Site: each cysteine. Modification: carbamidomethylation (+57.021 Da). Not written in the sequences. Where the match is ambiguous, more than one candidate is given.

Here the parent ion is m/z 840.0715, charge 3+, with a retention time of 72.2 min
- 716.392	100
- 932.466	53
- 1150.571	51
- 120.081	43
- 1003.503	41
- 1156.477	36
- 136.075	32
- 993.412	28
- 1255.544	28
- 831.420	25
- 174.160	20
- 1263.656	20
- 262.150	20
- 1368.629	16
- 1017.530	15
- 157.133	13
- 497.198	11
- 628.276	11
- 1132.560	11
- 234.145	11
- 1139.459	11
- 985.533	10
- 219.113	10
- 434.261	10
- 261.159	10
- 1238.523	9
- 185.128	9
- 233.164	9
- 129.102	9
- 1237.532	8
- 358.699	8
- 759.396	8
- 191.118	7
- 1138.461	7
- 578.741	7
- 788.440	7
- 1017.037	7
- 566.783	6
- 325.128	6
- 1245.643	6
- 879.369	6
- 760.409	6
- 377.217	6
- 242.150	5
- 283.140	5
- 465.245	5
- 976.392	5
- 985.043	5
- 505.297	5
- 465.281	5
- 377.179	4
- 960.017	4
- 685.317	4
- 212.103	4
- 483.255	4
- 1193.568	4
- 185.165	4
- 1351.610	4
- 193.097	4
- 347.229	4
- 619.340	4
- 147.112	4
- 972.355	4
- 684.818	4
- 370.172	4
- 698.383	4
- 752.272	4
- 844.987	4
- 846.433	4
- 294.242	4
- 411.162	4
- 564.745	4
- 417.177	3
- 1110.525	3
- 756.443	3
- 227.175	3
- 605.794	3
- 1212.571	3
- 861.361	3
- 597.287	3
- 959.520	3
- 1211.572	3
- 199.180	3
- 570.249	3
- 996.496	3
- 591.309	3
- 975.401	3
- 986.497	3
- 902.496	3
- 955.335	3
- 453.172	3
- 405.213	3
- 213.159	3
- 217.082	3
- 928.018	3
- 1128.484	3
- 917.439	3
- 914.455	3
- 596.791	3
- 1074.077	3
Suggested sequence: ALGYTDEENYVIFATDPNASISK
Est. probability: 99%
Modified residues: none
Elemental formula: C112H168N26O40
Precursor mass error: +0.6 ppm
Explained intensity: 74%
Backbone bonds with an ion: 18 of 22
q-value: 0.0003
Protein's organism: Candida albicans
Neutral mass: 2517.193 Da
Order taken from the database: A1-L2, T5-E8
Fragment assignments:
m/z 120.081: imm. F
m/z 129.102: y1-H2O+
m/z 136.075: imm. Y
m/z 147.112: y1+
m/z 157.133: a2+
m/z 185.128: b2+
m/z 185.165: internal VI-CO
m/z 191.118: internal FA-CO
m/z 212.103: internal PN
m/z 213.159: internal VI
m/z 217.082: internal TD
m/z 219.113: internal FA
m/z 233.164: internal IF-CO
m/z 234.145: y2+
m/z 242.150: b3+
m/z 261.159: internal IF
m/z 283.140: internal PNA
m/z 347.229: y3+
m/z 358.699: y7++
m/z 370.172: internal PNAS
m/z 377.179: internal NYV
m/z 377.217: a4+
m/z 405.213: b4+
m/z 434.261: y4+
m/z 483.255: internal PNASI
m/z 505.297: y5+
m/z 566.783: y11-H2O++
m/z 619.340: y6+
m/z 698.383: y7-H2O+
m/z 716.392: y7+
m/z 831.420: y8+
m/z 861.361: b8-H2O+
m/z 879.369: b8+
m/z 914.455: y9-H2O+
m/z 932.466: y9+
m/z 975.401: b9-H2O+
m/z 976.392: b9-NH3+
m/z 993.412: b9+
m/z 1003.503: y10+
m/z 1128.484: a10+
m/z 1132.560: y11-H2O+
m/z 1138.461: b10-H2O+
m/z 1139.459: b10-NH3+
m/z 1150.571: y11+
m/z 1156.477: b10+
m/z 1237.532: b11-H2O+
m/z 1238.523: b11-NH3+
m/z 1245.643: y12-H2O+
m/z 1255.544: b11+
m/z 1263.656: y12+
m/z 1351.610: b12-NH3+
m/z 1368.629: b12+

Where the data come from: The sample material stems from Candida albicans. Conditions of this sample: strain: SC5314; material: biofilm-derived extracellular vesicles; medium: RPMI 1640 with HEPES; time: 48 h biofilm growth. Proteolytic enzyme: trypsin. MS instrument: Q Exactive HF.